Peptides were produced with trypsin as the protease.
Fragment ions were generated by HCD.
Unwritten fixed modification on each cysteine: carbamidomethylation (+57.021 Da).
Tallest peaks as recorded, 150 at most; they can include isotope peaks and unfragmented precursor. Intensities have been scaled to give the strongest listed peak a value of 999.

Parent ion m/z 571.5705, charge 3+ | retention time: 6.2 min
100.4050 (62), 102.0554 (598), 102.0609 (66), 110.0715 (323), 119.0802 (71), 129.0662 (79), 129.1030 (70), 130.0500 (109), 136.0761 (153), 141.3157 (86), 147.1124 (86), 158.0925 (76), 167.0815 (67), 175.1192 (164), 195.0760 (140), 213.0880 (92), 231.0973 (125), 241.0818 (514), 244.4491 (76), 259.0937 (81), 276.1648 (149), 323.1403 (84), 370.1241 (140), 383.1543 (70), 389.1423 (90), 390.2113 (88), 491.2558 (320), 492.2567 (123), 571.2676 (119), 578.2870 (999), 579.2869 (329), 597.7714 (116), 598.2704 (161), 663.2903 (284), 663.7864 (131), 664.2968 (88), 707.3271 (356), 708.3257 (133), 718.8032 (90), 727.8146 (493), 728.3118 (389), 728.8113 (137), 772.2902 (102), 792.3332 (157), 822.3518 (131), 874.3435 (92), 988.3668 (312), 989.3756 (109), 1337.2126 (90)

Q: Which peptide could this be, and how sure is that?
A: EEEMRDTN[Deamidated]ESTNTR
ID confidence: 99%

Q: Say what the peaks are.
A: y5 at 578.2870, a1 at 102.0554, b2-H2O at 241.0818, y12 2+ at 727.8146, y12 2+ iso1 at 728.3118, y6 at 707.3271, y5 iso1 at 579.2869, y4 at 491.2558, b8-H2O at 988.3668, y11 2+ at 663.2903, y1 at 175.1192, y10 2+ iso1 at 598.2704, y13 2+ at 792.3332, y2 at 276.1648, b3-H2O at 370.1241, y12 2+ iso2 at 728.8113, y6 iso1 at 708.3257, y11 2+ iso1 at 663.7864, y7 at 822.3518, a2 at 231.0973, y4 iso1 at 492.2567, y10 2+ at 597.7714, b8-H2O iso1 at 989.3756, b6-H2O at 772.2902, y12-H2O 2+ at 718.8032, y3 at 390.2113, b2 at 259.0937, y1-NH3 at 158.0925

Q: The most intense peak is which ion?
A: m/z 578.2870 is labelled y5, which refers to the last 5 residues (STNTR), charge 1+.

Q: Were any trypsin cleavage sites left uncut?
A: Yes; the enzyme missed 1, after R5.

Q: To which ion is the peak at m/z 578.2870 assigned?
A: That's y5 at m/z 578.2870, in other words the last 5 residues (STNTR), charge 1+.